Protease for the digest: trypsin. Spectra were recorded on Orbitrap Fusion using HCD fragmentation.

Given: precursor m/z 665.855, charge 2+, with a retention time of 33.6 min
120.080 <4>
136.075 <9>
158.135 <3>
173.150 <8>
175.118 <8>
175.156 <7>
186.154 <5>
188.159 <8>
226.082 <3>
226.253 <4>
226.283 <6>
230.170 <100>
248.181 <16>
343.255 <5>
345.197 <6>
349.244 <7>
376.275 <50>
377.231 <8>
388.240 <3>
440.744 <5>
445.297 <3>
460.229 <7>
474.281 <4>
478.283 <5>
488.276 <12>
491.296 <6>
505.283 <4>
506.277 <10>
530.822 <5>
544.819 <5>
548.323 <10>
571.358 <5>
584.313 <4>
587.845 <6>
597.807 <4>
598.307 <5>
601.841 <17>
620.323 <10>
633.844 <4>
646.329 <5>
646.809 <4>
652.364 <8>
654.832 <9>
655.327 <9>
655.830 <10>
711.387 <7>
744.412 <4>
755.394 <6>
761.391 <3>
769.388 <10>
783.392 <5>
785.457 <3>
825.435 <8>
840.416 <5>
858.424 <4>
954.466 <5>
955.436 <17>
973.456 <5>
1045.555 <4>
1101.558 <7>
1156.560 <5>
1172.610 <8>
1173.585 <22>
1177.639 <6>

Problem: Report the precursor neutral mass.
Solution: M = (m/z − 1.00728) × 2 = 1329.695 Da.

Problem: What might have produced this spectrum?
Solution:
1) [TMT6plex]-FENYGDK[TMT6plex] (99%)

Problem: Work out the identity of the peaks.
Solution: 120.080: imm. F, 136.075: imm. Y, 230.170: cleaved tag, 349.244: a1, 376.275: y1, 474.281: y2-NH3, 478.283: a2, 488.276: b2-H2O, 491.296: y2, 506.277: b2, 548.323: y3, 620.323: b3, 711.387: y4, 755.394: a4, 783.392: b4, 825.435: y5, 840.416: b5, 954.466: y6, 955.436: b6

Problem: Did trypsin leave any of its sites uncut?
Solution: No site was missed.

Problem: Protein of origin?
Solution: Heterogeneous nuclear ribonucleoprotein U-like protein 1 (HNRNPUL1, Q9BUJ2), residues 316 to 322.

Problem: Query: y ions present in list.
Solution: y1, y2, y3, y4, y5 and y6.

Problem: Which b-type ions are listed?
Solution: b2, b3, b4, b5 and b6.